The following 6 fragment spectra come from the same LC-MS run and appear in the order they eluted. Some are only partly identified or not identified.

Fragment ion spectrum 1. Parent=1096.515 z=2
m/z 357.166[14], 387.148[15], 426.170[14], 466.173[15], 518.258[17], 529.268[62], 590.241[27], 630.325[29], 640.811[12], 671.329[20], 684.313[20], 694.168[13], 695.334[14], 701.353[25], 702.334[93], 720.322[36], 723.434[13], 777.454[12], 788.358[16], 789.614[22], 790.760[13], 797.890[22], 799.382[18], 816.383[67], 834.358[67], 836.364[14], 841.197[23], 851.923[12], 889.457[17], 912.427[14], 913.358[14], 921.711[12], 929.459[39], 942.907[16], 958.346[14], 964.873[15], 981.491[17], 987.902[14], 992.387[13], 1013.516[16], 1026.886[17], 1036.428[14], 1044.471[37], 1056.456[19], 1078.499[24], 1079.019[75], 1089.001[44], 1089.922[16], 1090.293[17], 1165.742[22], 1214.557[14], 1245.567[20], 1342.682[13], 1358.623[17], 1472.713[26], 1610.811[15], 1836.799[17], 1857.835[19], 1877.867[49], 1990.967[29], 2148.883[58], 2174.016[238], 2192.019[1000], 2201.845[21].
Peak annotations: y4 at 529.268; y5 at 630.325; y6 at 701.353; y7 at 816.383; y8 at 929.459; y13 at 1472.713; b7 at 720.322; b9 at 834.358; b10 at 1036.428; y8-NH3 at 912.427; y11-NH3 2+ at 671.329; y19-NH3 2+ at 1044.471; b12-H2O at 1245.567; b13-H2O at 1358.623; parent at 2192.019
Interpretation: SDLGPSYGGW[+15.9949]QVLDATPQER
Certainty: 0.40
Lower-ranked matches: something unlisted [0.60]

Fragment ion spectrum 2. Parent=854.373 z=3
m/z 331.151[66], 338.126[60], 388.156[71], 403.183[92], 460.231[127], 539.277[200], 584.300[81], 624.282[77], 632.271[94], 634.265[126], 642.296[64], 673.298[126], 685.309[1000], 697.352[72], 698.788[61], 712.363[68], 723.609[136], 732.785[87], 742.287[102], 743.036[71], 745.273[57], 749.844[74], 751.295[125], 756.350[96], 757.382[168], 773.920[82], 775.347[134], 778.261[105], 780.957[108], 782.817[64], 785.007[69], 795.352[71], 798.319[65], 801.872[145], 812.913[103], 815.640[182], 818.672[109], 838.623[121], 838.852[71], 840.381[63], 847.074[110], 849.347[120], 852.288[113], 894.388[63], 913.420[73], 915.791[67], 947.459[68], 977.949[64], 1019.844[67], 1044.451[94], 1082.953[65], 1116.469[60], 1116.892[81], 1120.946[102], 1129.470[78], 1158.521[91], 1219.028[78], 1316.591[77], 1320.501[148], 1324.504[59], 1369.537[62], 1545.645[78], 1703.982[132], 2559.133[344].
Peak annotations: y6 at 685.309; y7 at 756.350; b6 at 775.347; b8 at 947.459; b5-H2O at 539.277; b9-H2O at 1044.451; b10-H2O at 1158.521; b14-NH3 at 1545.645
Interpretation: DNLTLW[+31.9898]TADNAGEEGGEAPQEPQS
Certainty: 0.35
Lower-ranked matches: something unlisted [0.65]

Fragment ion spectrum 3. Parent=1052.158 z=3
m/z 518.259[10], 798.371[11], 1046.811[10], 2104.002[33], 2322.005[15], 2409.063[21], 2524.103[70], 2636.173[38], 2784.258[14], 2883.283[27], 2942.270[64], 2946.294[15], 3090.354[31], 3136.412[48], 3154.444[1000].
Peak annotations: y22 at 2322.005; y23 at 2409.063; y25 at 2636.173; b5 at 518.259
Interpretation: VLSAM[+15.9949]INSNDDNGVLAGNWSGTYTGGRDPR with an M+1 precursor
Certainty: 0.30
Lower-ranked matches: VLSAM[+15.9949]IN[+0.9840]SNDDNGVLAGNWSGTYTGGRDPR [0.10]; VLSAM[+15.9949]INSNDDNGVLAGN[+0.9840]WSGTYTGGRDPR [0.10]; VLSAM[+15.9949]INSNDDN[+0.9840]GVLAGNWSGTYTGGRDPR [0.05]; something unlisted [0.45]

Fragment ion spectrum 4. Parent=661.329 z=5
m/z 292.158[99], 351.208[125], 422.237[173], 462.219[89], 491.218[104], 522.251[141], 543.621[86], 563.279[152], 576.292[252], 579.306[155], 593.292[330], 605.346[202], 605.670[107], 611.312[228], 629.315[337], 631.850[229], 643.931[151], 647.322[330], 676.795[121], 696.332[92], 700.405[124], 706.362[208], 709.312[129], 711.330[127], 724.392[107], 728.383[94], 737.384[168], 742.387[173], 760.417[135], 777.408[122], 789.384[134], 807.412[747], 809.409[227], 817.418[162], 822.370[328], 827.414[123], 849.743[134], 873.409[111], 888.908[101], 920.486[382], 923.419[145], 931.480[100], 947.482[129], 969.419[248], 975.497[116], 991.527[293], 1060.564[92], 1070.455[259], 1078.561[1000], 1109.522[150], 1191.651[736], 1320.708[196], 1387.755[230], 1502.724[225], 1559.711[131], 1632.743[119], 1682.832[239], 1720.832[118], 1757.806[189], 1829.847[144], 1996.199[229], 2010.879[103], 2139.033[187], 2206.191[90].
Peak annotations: y5 at 605.346; y7 at 807.412; y8 at 920.486; y9 at 991.527; y10 at 1078.561; y11 at 1191.651; y12 2+ at 631.850; y14 2+ at 737.384; y19 3+ at 696.332; b4 at 576.292; b5 at 647.322; b6 at 760.417; b8 at 975.497; b15 at 1682.832; b16 at 1829.847; y10-H2O at 1060.564; y14-H2O 2+ at 728.383; b5-H2O at 629.315; b6-H2O at 742.387
Interpretation: K[+162.0528]VADALTNAVAHVDDM[+15.9949]PNALSALSDLHAHK
Certainty: 0.35
Lower-ranked matches: something unlisted [0.65]

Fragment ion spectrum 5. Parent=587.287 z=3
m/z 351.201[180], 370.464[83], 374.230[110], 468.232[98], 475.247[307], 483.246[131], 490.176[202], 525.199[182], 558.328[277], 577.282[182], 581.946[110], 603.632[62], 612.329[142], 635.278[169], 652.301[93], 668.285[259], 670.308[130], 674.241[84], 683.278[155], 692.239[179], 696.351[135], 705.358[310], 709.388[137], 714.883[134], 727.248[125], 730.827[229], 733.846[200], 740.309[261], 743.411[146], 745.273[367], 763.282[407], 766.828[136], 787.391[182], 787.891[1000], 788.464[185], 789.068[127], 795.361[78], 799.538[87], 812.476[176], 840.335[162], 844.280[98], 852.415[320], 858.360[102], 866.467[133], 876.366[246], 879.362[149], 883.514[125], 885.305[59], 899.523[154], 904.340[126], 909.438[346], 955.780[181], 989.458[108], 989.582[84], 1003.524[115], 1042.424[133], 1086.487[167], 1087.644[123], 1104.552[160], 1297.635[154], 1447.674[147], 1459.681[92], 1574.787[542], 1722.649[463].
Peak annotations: y3 at 351.201; y6 at 692.239; y7 at 763.282; y8 at 876.366; y9 at 989.458; y14 at 1574.787; y14 2+ at 787.891; y6-H2O at 674.241; y7-H2O at 745.273; y8-H2O at 858.360; y13-H2O at 1459.681; b8-H2O at 866.467
Interpretation: GQPFEVLIIASDDGFK + an aluminium ion in place of three protons (+23.958 Da) (site open)
Certainty: 0.40
Lower-ranked matches: something unlisted [0.60]

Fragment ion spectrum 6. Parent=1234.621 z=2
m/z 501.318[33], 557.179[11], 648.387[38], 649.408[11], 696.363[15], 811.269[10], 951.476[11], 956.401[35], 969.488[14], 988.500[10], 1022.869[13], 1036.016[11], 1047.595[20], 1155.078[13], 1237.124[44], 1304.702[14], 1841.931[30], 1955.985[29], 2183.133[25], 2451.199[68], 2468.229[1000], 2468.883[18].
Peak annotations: y5 at 501.318; y6 at 648.387; y10 at 1047.595; y12 at 1304.702; y17 at 1841.931; y19 at 1955.985; y21 at 2183.133; y19-H2O 2+ at 969.488
Interpretation: GLDLNGGPDDPLQQ[+0.9840]TGQLFGGLVR
Certainty: 0.45
Lower-ranked matches: GLDLNGGPDDPLQ[+0.9840]QTGQLFGGLVR [0.40]; something unlisted [0.15]

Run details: The sample originates from Homo sapiens. Recorded for this sample: material: esophageal biopsy. Digestion of the proteins employed trypsin. The instrument used was timsTOF Pro 2.